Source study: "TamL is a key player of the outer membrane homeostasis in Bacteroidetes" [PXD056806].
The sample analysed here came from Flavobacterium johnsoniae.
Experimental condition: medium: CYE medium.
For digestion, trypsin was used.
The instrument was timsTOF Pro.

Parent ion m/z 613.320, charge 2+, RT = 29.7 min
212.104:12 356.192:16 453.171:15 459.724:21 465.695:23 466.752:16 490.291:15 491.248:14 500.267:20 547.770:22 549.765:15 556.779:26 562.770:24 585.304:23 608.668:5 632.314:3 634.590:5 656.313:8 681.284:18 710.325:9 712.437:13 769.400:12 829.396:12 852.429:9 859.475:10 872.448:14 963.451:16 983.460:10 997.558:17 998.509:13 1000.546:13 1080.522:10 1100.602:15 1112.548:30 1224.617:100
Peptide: INQTLDAWHK
Est. probability: 99%
Competing matches: none in contention
Mods: none
Elemental formula: C55H84N16O16
Calculated mass: 1224.6251 Da
Matched intensity: 25%
Backbone bonds with an ion: 5 of 9
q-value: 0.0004
Residues whose order the peaks leave open: D6-K10
Marked peaks:
656.313	y5
769.400	y6
998.509	y8
1112.548	y9
556.779	y9^2
356.192	b3
852.429	y7-H2O
491.248	y8-NH3^2
547.770	y9-H2O^2